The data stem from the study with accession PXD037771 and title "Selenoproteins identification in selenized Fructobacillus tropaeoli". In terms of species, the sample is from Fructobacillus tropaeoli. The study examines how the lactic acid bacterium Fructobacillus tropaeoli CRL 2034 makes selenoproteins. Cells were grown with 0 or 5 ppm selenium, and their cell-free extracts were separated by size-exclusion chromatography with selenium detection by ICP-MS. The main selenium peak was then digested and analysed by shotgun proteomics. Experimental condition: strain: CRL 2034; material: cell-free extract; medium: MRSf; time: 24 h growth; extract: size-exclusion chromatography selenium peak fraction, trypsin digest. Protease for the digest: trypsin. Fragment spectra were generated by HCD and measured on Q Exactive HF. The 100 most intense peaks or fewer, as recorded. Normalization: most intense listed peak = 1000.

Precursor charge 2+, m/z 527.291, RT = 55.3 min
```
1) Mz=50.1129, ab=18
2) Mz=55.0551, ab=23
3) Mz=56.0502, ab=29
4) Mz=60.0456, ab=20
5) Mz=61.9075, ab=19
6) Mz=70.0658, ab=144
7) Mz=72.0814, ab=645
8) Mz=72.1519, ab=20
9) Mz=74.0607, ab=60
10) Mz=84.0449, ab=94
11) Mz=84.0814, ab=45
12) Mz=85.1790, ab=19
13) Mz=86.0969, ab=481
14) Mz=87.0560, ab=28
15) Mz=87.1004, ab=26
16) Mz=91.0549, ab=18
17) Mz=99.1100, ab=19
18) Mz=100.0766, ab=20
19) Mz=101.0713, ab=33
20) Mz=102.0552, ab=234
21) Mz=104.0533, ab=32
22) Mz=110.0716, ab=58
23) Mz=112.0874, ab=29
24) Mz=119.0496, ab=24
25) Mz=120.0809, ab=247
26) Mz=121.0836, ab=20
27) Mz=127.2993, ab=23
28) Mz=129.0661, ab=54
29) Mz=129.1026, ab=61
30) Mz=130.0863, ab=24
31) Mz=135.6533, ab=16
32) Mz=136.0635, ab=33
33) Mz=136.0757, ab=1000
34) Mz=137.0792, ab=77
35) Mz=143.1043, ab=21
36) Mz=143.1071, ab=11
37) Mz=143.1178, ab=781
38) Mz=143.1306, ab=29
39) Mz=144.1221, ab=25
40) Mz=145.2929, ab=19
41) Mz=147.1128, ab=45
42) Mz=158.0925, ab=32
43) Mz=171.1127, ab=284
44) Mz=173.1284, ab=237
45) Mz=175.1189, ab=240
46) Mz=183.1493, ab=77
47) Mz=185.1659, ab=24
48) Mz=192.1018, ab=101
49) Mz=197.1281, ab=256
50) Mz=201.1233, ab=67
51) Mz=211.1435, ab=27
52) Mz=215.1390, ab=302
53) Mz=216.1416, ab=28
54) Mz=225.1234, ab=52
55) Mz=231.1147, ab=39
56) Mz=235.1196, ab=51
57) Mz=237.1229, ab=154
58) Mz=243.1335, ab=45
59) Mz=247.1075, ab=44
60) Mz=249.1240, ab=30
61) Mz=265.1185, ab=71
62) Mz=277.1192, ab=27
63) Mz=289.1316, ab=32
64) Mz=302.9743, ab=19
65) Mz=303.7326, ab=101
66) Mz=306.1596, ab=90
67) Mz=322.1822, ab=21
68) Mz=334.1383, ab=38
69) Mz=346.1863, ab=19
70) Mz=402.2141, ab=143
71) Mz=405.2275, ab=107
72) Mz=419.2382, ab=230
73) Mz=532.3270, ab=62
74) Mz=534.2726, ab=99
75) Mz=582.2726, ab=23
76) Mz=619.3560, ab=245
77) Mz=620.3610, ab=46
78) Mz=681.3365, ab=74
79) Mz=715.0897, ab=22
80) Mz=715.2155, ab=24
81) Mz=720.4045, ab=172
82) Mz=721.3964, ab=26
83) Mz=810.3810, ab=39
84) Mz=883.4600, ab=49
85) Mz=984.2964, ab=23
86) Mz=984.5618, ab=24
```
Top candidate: AVYTSLPFR
P(correct): 0.99
Modified residues: none; Elemental formula: C50H76N12O13; Theoretical neutral mass: 1052.5655 Da; Bond coverage: 7 of 8; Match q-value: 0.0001; Protein match: Type I restriction enzyme endonuclease subunit (R53137_KAKDMLNK_01138, A0ABM9MXR0); Position in protein: 492-500; Precursor neutral mass: 1052.567 Da
Ion assignments:
- 60.0456: Imm-S
- 70.0658: Imm-P
- 72.0814: Imm-V
- 74.0607: Imm-T
- 86.0969: Imm-L/I
- 87.1004: Imm-L/I M+1
- 112.0874: Imm-R-NH3
- 120.0809: Imm-F
- 121.0836: Imm-F M+1
- 136.0757: Imm-Y
- 137.0792: Imm-Y M+1
- 143.1178: a2
- 144.1221: a2 M+1
- 158.0925: y1-NH3
- 171.1127: b2
- 173.1284: internal SL-CO
- 175.1189: y1
- 183.1493: internal LP-CO
- 201.1233: internal SL
- 211.1435: internal LP
- 237.1229: internal YT-CO
- 247.1075: internal YT-H2O
- 265.1185: internal YT
- 322.1822: y2
- 402.2141: y3-NH3
- 419.2382: y3
- 532.3270: y4
- 619.3560: y5
- 620.3610: y5 M+1
- 720.4045: y6
- 883.4600: y7
Further peaks fit a co-eluting peptide: EIEFEVMR, 2+, precursor 526.76. Ions: b2 243.1335, y2 306.1596, y3 405.2275, y4 534.2726, y5 681.3365, y6 810.3810